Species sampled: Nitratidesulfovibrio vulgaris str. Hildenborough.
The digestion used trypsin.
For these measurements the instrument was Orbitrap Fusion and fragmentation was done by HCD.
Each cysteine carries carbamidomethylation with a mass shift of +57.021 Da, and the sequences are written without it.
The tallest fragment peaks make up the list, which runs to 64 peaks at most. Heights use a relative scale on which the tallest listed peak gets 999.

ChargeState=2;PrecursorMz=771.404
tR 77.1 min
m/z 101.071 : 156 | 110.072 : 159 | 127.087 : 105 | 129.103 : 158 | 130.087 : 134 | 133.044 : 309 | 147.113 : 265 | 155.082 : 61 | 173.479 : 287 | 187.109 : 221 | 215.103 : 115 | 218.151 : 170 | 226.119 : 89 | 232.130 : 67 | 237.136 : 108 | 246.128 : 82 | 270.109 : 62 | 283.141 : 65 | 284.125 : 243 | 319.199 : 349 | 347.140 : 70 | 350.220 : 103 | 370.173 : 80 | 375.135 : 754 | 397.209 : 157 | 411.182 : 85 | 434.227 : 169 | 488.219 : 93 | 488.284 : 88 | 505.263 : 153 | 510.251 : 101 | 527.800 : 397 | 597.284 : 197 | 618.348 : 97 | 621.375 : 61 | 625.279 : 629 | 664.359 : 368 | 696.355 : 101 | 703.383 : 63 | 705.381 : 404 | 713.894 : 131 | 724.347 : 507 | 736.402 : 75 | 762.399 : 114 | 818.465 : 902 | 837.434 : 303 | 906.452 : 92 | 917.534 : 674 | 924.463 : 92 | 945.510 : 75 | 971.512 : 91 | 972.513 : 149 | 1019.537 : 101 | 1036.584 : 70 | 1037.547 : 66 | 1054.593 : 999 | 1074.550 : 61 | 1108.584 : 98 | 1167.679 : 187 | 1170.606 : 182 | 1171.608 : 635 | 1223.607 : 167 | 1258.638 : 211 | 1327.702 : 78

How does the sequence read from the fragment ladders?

With m/z 771.404 and charge 2+, the precursor has a neutral mass of 1540.793 Da.

Take water plus a proton (19.018) as the start and read the y series from the C-terminus:
y1 147.113: +128.095 = K
y2 218.151: +71.038 = A
y3 319.199: +101.048 = T
y4 434.227: +115.028 = D
y5 505.263: +71.036 = A
y6 618.348: +113.085 = L/I
y7 705.381: +87.033 = S
y8 818.465: +113.084 = L/I
y9 917.534: +99.069 = V
y10 1054.593: +137.059 = H
y11 1167.679: +113.086 = L/I
y12 1327.702: +160.023 = C(+57.02)
The last y ion falls 214.10 short of MH+, which corresponds to a gap consistent with D + V

Start at 1.007 (a proton) and follow the b series from the N-terminus:
b2 215.103: +214.096 = a gap consistent with D + V
b3 375.135: +160.032 = C(+57.02)
b4 488.219: +113.084 = L/I
b5 625.279: +137.060 = H
b6 724.347: +99.068 = V
b7 837.434: +113.087 = L/I
b8 924.463: +87.029 = S
b9 1037.547: +113.084 = L/I
b10 1108.584: +71.037 = A
b11 1223.607: +115.023 = D
The gap from the last b ion to the whole peptide (MH+, less water) is 300.18, which corresponds to an open gap

These singly charged ions give only part of the sequence: [gap 214.096]CLHVLSLADTAK. Any L could be I.

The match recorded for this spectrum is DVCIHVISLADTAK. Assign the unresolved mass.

DV accounts for the 214.096 gap (calc. 214.095).
Whole peptide: calculated 1540.792 Da, measured 1540.793.

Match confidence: very strong
Ion assignments: 147.113 = y1 | 218.151 = y2 | 319.199 = y3 | 434.227 = y4 | 505.263 = y5 | 618.348 = y6 | 705.381 = y7 | 818.465 = y8 | 917.534 = y9 | 1054.593 = y10 | 527.800 = y10^2 | 1167.679 = y11 | 1327.702 = y12 | 664.359 = y12^2 | 713.894 = y13^2 | 215.103 = b2 | 375.135 = b3 | 488.219 = b4 | 625.279 = b5 | 724.347 = b6 | 837.434 = b7 | 924.463 = b8 | 1037.547 = b9 | 1108.584 = b10 | 1223.607 = b11 | 129.103 = y1-H2O | 130.087 = y1-NH3 | 1036.584 = y10-H2O | 906.452 = b8-H2O | 1019.537 = b9-H2O | 187.109 = a2 | 347.140 = a3 | 597.284 = a5 | 696.355 = a6 | 762.399 = p-H2O^2 | 237.136 = internal-HV | 350.220 = internal-IHV | 411.182 = internal-CIH | 510.251 = internal-VCIH | 110.072 = Imm-H | 133.044 = Imm-C(cam)